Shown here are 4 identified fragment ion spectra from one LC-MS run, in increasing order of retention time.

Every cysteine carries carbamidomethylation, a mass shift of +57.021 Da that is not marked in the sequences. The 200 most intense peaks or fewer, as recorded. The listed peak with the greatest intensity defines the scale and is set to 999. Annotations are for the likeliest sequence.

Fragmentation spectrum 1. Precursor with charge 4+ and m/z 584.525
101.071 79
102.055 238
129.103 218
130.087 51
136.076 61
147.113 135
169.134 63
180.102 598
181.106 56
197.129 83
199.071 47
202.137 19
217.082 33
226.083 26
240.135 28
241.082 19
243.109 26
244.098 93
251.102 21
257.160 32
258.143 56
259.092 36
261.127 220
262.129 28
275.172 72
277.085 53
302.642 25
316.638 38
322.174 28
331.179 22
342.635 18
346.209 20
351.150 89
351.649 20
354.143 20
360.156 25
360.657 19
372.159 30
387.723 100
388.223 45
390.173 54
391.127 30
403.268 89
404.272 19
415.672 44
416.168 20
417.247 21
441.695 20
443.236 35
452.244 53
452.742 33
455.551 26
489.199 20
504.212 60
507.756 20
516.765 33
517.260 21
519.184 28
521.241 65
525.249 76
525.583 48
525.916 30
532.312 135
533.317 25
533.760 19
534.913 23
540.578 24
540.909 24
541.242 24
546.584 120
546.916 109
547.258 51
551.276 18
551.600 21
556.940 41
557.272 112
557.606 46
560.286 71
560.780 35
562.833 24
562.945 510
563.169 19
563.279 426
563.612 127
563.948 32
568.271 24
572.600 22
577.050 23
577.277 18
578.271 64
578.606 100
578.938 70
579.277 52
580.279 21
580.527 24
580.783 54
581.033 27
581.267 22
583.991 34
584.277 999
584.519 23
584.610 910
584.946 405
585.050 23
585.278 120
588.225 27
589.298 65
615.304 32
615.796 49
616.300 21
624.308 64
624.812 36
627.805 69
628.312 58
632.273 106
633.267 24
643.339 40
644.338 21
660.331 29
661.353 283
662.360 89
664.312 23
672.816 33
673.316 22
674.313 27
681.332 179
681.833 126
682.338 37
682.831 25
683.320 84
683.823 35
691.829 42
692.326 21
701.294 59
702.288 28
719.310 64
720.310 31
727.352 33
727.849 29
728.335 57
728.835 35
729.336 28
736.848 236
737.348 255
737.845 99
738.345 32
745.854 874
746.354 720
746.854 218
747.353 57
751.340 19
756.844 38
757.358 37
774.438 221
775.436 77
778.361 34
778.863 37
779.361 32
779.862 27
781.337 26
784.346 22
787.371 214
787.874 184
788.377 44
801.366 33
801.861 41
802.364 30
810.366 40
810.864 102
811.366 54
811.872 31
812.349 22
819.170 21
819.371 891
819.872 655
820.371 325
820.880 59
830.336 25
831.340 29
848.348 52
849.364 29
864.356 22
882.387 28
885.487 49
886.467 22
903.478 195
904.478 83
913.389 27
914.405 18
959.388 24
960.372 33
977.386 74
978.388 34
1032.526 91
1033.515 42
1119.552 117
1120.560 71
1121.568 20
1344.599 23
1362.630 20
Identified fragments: y1 +K at 147.11; y2 +Q at 275.17; y3 +A at 346.21; y4 +A at 417.25; y6 +GD at 589.30; y7 +A at 660.33; y10^2+ +KDY at 533.76; y11^2+ +S at 577.28; y12^2+ +T at 627.81; y13^2+ +Q at 691.83; y14^2+ +A at 727.35; y19^3+ at 664.31; b7 at 781.34; b8 +T at 882.39; b8^2+ at 441.70; b14^2+ at 756.84; y1-H2O at 129.10; y1-NH3 at 130.09; y2-H2O at 257.16; y2-NH3 at 258.14; y10-NH3^2+ at 525.25; y11-H2O^2+ at 568.27; y13-NH3^2+ at 683.32; Imm-Q at 101.07; Imm-Y at 136.08; y12^2+ 13C at 628.31; y13-NH3^2+ 13C at 683.82; y13^2+ 13C at 692.33; y14^2+ 13C at 727.85
Proposed peptides:
1. TKDYASDTAQTSKDYAGDAAQK: probable, 90%
Monoisotopic mass: 2334.0612 Da; Explained intensity: 8%; Cleavages seen: 14 of 21; Order taken from the database: T1-D3, Y4-D7, K13-D14, G17-D18
Probably co-isolated: IM[Oxidation]ENQSEELEEKQK, 3+, precursor 584.28. Ions: b2 at 261.13; b3 at 390.17; y3 at 403.27; b4 at 504.21; y4 at 532.31; b5 at 632.27; y5 at 661.35; b6 at 719.31; y6 at 774.44; b7 at 848.35; y7 at 903.48; b8 at 977.39; y8 at 1032.53; y9 at 1119.55

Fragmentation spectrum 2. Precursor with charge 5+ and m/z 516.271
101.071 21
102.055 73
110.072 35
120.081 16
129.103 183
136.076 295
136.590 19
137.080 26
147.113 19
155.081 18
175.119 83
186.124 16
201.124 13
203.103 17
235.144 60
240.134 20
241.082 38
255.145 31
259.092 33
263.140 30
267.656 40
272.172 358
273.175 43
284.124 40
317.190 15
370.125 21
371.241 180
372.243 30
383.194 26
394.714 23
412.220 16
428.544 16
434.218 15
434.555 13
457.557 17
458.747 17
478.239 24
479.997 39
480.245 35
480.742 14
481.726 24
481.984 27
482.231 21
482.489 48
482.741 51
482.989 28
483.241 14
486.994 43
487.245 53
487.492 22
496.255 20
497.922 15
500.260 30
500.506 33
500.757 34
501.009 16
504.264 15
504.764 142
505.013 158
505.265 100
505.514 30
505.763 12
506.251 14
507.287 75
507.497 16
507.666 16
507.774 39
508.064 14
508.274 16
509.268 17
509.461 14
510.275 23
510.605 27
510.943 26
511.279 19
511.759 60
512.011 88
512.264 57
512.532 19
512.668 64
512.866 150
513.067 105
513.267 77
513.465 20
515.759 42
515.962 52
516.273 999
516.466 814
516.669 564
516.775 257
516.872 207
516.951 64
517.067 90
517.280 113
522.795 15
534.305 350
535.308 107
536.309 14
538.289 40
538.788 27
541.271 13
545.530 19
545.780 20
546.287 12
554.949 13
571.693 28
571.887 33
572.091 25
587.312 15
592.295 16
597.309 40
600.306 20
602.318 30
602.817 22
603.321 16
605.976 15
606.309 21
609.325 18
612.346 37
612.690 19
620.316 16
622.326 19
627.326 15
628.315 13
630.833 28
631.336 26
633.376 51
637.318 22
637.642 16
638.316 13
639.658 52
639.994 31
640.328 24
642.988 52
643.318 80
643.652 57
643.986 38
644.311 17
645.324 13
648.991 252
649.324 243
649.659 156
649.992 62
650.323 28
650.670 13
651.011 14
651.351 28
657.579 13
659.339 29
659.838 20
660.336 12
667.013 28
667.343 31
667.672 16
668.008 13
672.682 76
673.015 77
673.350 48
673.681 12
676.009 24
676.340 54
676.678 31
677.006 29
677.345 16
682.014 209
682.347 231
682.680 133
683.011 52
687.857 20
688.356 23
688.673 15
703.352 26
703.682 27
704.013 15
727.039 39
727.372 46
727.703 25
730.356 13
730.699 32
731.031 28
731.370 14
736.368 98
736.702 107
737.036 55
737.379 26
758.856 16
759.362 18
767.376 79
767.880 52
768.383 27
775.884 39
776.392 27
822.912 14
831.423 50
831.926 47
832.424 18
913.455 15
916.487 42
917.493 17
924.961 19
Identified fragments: y1 +R at 175.12; y2 +P at 272.17; y2^2+ at 136.59; y3 +V at 371.24; y3^2+ at 186.12; y4 +Y at 534.31; y4^2+ at 267.66; y5 +V at 633.38; y5^2+ at 317.19; y8 +PGE at 916.49; y8^2+ at 458.75; y9^2+ +K at 522.80; y11^2+ +SE at 630.83; y12^2+ +N at 687.86; b4 at 478.24; b6 +PT at 676.34; b9^2+ +RKD at 538.29; b10^2+ +Q at 602.32; b11^2+ +N at 659.34; b13^2+ +SE at 767.38; b14^2+ +K at 831.42; b16^3+ +PG at 605.98; b17^3+ +E at 648.99; b18^3+ +V at 682.01; b19^3+ +Y at 736.37; y2-NH3 at 255.15; y11-NH3^2+ at 622.33; b13-NH3^2+ at 758.86; b14-NH3^2+ at 822.91; parent-H2O^5+ at 512.67; parent-NH3^5+ at 512.87; parent^5+ at 516.27; PG internal at 155.08; VY-CO internal at 235.14; VY internal at 263.14; PGE internal at 284.12; PGEV internal at 383.19; EKPG internal at 412.22; PGEVYV internal at 645.32; Imm-Q at 101.07; Imm-E at 102.06; Imm-Y at 136.08; Imm-Y 13C at 137.08; y2 13C at 273.18; y3 13C at 372.24; parent-NH3^5+ 13C at 513.07; parent-NH3^5+ 13C2 at 513.27; parent-NH3^5+ 13C3 at 513.47; y4 13C at 535.31; y4 13C2 at 536.31; b9^2+ 13C at 538.79; b10^2+ 13C at 602.82; b10^2+ 13C2 at 603.32; b16^3+ 13C at 606.31; y11^2+ 13C at 631.34; b17^3+ 13C at 649.32; b17^3+ 13C2 at 649.66; b17^3+ 13C3 at 649.99; b11^2+ 13C at 659.84; b11^2+ 13C2 at 660.34; b6 13C at 677.35; b18^3+ 13C at 682.35; b18^3+ 13C2 at 682.68; b18^3+ 13C3 at 683.01; y12^2+ 13C at 688.36; b19^3+ 13C at 736.70; b19^3+ 13C2 at 737.04; b13-NH3^2+ 13C at 759.36; b13^2+ 13C at 767.88; b13^2+ 13C2 at 768.38; b14^2+ 13C at 831.93; b14^2+ 13C2 at 832.42; y8 13C at 917.49
Proposed peptides:
1. TGRYPTRKDQNSEKPGEVYVPR: secure, 99%
Monoisotopic mass: 2576.3095 Da; Explained intensity: 50%; Cleavages seen: 13 of 21; Order taken from the database: T1-Y4, P5-T6, R7-D9, S12-E13, P15-G16

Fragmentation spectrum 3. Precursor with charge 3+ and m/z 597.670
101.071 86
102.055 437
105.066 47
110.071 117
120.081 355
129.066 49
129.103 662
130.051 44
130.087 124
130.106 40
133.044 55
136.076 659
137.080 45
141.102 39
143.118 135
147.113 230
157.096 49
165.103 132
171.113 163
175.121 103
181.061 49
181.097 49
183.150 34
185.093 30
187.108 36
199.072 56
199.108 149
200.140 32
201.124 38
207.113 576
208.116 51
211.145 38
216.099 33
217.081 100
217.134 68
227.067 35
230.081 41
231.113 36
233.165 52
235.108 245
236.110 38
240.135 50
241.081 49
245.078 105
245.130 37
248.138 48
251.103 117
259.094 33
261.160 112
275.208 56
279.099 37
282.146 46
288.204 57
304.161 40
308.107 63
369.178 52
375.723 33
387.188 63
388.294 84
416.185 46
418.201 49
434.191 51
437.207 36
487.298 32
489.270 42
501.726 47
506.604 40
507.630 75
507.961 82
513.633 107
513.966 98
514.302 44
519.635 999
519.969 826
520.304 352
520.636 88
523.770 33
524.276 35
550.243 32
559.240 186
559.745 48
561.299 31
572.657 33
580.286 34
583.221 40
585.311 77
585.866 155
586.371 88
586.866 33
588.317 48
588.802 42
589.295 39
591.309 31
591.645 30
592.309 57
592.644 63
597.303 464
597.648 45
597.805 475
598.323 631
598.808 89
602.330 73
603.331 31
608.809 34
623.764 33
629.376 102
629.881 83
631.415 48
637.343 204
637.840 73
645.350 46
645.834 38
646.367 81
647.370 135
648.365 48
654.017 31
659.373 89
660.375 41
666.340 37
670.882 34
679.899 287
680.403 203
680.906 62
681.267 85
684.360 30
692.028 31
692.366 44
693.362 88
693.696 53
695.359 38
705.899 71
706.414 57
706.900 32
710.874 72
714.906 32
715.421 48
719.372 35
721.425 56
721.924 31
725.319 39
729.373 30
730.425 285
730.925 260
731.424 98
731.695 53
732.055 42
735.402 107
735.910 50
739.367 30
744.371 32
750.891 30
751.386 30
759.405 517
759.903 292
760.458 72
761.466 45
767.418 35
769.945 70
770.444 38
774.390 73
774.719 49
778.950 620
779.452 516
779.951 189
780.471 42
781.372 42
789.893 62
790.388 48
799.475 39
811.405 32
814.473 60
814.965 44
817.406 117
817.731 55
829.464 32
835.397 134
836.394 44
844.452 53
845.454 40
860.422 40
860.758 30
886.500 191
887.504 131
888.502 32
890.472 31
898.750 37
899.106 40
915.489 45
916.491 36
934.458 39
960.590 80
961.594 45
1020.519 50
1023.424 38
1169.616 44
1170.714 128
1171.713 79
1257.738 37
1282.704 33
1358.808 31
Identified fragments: y1 +K at 147.11; y2 +K at 275.21; y3 +I at 388.29; y5 +KD at 631.42; y6 +E at 760.46; y10 at 1170.71; y10^2+ at 585.87; y11 +S at 1257.74; y11^2+ at 629.38; y12^2+ +T at 679.90; y13^2+ +T at 730.43; y14^2+ +P at 778.95; y14^3+ at 519.64; y15^2+ +A at 814.47; b2 +YA at 235.11; y1-H2O at 129.10; y1-NH3 at 130.09; y13-H2O^2+ at 721.43; y14-H2O^2+ at 769.95; a2 at 207.11; PTTS internal at 387.19; Imm-E at 102.06; Imm-Y at 136.08; y1-H2O 13C at 130.11; Imm-Y 13C at 137.08; a2 13C at 208.12; b2 13C at 236.11; y14^3+ 13C at 519.97; y14^3+ 13C2 at 520.30; y14^3+ 13C3 at 520.64; y10^2+ 13C at 586.37; y11^2+ 13C at 629.88; y12^2+ 13C at 680.40; y12^2+ 13C2 at 680.91; y13-H2O^2+ 13C at 721.92; y13^2+ 13C at 730.93; y13^2+ 13C2 at 731.42; y6 13C at 761.47; y14-H2O^2+ 13C at 770.44; y14^2+ 13C at 779.45; y14^2+ 13C2 at 779.95; y10 13C at 1171.71
Proposed peptides:
1. YAPTTSPLSIEKDIKK: secure, 99%
Monoisotopic mass: 1789.9826 Da; Explained intensity: 45%; Cleavages seen: 11 of 15; Order taken from the database: P7-I10, K12-D13

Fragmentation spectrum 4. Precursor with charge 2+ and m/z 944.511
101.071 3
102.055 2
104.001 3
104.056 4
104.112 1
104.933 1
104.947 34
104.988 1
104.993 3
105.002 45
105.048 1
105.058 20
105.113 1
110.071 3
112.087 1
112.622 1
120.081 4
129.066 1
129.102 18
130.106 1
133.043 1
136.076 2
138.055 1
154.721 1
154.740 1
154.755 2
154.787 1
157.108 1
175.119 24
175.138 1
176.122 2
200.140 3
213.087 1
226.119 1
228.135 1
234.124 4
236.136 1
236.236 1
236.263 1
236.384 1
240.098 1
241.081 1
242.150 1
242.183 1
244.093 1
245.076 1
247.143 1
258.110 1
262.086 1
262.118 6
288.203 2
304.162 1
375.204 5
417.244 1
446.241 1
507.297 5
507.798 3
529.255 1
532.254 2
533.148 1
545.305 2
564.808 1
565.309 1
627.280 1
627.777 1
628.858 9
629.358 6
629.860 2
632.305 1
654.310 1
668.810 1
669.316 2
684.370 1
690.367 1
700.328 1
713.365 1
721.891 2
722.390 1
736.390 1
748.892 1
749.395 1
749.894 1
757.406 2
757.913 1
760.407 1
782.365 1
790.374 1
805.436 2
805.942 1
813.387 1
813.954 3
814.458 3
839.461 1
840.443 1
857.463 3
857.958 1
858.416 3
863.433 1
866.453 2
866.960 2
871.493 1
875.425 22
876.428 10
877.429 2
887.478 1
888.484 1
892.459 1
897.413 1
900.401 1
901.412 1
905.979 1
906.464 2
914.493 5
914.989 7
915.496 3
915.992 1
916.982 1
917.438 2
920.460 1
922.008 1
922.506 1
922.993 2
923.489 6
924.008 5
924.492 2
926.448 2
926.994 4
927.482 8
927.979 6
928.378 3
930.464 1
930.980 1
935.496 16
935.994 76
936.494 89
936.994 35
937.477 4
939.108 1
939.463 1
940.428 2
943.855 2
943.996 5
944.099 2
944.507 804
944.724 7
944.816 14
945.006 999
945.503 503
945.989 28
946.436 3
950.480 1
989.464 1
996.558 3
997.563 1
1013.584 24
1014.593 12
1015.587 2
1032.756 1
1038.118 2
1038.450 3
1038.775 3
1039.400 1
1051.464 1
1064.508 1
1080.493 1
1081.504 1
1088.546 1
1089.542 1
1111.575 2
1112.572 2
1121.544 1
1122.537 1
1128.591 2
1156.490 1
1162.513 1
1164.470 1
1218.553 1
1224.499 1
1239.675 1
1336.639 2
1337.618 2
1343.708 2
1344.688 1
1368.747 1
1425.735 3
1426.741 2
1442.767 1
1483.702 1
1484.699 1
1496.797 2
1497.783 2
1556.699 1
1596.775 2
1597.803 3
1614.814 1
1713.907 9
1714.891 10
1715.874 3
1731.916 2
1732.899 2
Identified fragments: y1 +R at 175.12; y2 +E at 304.16; y3 +I at 417.24; y4 +Q at 545.31; y8 at 1013.58; y8^2+ at 507.30; y9^2+ +D at 564.81; y10^2+ +K at 628.86; y12 +GE at 1442.77; y12^2+ at 721.89; y13^2+ +A at 757.41; y14^2+ +L at 813.95; y15^2+ +F at 887.48; b2 +NF at 262.12; b3 +L at 375.20; b4 +A at 446.24; b6 +GE at 632.31; b7 +K at 760.41; b8 +D at 875.43; b9 +N at 989.46; b10 +V at 1088.55; b12 +VR at 1343.71; b13^2+ +Q at 736.39; b15 +IE at 1713.91; b15^2+ at 857.46; y1-H2O at 157.11; y5-NH3 at 684.37; y8-NH3 at 996.56; y9-NH3 at 1111.58; y10-NH3 at 1239.68; y12-NH3 at 1425.74; y13-NH3 at 1496.80; y13-NH3^2+ at 748.89; y14-NH3^2+ at 805.44; a2 at 234.12; parent-H2O^2+ at 935.50; parent-NH3^2+ at 935.99; parent^2+ at 944.51; AG internal at 129.07; AGE-H2O internal at 240.10; QI internal at 242.15; AGE internal at 258.11; Imm-Q at 101.07; Imm-E at 102.06; Imm-R-NH3 at 112.09; Imm-F at 120.08; y1 13C at 176.12; y8^2+ 13C at 507.80; y9^2+ 13C at 565.31; y10^2+ 13C at 629.36; y10^2+ 13C2 at 629.86; y12^2+ 13C at 722.39; y13-NH3^2+ 13C at 749.40; y13-NH3^2+ 13C2 at 749.89; y13^2+ 13C at 757.91; y14-NH3^2+ 13C at 805.94; y14^2+ 13C at 814.46; b15^2+ 13C at 857.96; b8 13C at 876.43; b8 13C2 at 877.43; parent-NH3^2+ 13C at 936.49; parent-NH3^2+ 13C2 at 936.99; parent^2+ 13C at 945.01; parent^2+ 13C2 at 945.50; y8-NH3 13C at 997.56; y8 13C at 1014.59; y8 13C2 at 1015.59; b10 13C at 1089.54; y9-NH3 13C at 1112.57; y12-NH3 13C at 1426.74
Proposed peptides:
1. NFLAGEKDNVVRQIER: secure, 99%
Monoisotopic mass: 1886.9963 Da; Explained intensity: 88%; Cleavages seen: 13 of 15; Order taken from the database: G5-E6, V11-R12

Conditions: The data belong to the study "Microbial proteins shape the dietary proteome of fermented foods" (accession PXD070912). Metaproteomic survey of 17 fermented foods, each analysed in triplicate, to measure how much microbial protein contributes to the food proteome. This subset holds three tempeh runs. Experimental condition: material: tempeh; extract: SDS lysate, S-Trap tryptic peptides. Enzyme: trypsin. Data were collected with HCD fragmentation on Orbitrap Exploris 480.